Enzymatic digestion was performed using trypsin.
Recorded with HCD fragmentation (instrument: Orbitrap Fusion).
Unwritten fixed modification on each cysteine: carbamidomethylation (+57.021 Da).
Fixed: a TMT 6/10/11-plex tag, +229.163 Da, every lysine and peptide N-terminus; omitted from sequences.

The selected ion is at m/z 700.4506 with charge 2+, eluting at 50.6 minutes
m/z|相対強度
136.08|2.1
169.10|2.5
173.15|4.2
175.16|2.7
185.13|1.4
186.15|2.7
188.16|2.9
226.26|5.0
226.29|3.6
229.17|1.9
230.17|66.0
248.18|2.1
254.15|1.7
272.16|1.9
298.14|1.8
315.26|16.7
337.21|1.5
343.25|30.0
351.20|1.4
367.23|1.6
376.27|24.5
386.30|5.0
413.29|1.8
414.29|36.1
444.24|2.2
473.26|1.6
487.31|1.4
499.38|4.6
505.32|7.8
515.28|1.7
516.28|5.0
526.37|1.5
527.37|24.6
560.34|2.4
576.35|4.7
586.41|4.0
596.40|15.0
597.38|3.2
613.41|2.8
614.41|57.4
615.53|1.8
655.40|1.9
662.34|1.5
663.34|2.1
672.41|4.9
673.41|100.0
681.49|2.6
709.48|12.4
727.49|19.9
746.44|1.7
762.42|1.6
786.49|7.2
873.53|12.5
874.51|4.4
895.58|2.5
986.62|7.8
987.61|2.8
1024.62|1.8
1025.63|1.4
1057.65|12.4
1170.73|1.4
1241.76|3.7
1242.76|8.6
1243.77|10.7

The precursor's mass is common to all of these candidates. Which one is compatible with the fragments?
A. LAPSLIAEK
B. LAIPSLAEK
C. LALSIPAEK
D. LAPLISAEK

It's C: LALSIPAEK. b and y ions that find a matching peak: 9 for A, 11 for B, 15 for C and 9 for D.

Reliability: 99%
Annotation:
169.10 → int. PA
185.13 → int. AL
230.17 → intact tag
254.15 → int. ALS-H2O
272.16 → int. ALS
298.14 → int. PAE
315.26 → a1
337.21 → y4++
343.25 → b1
376.27 → y1
386.30 → a2
414.29 → b2
487.31 → y2-H2O
499.38 → a3
505.32 → y2
527.37 → b3
576.35 → y3
586.41 → a4
596.40 → b4-H2O
614.41 → b4
655.40 → y4-H2O
673.41 → y4
709.48 → b5-H2O
727.49 → b5
786.49 → y5
873.53 → y6
895.58 → b7
1024.62 → b8
1057.65 → y8